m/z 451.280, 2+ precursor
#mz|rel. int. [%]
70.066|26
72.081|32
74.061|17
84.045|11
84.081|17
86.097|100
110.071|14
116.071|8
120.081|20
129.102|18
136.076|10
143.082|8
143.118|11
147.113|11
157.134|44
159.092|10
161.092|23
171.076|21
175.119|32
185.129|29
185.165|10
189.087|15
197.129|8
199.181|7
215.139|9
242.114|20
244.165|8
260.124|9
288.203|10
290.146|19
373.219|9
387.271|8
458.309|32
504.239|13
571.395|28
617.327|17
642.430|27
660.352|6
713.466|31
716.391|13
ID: TSAALALVR, 0.98
Mods: none
Molecular formula: C39H72N12O12
Calculated mass: 900.5393 Da
Share of listed intensity explained: 63%
Bonds covered: 6 of 8
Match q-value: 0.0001
Observed mass: 900.545 Da
Order not shown by the fragments: T1-S2, L7-V8
Assignments: y1 +R = 175.12, y3 +LV = 387.27, y4 +A = 458.31, y5 +L = 571.40, y6 +A = 642.43, y7 +A = 713.47, b2 +TS = 189.09, b3 +A = 260.12, b2-H2O = 171.08, b3-H2O = 242.11, a1 = 74.06, a2 = 161.09, int(AA) = 143.08, int(AL-CO) = 157.13, int(AL) = 185.13, Imm-V = 72.08, Imm-L/I = 86.10

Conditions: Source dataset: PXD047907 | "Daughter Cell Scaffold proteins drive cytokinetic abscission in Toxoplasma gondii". Sample organism: Toxoplasma gondii GT1. Tachyzoite lysates immunoprecipitated with anti-HA (Protein A beads); inputs urea/trypsin digested, IPs digested with iST kit (Trypsin/LysC); nanoLC C18 90 min gradient on Q Exactive HF, DDA top20 HCD. The enzyme used for digestion was trypsin.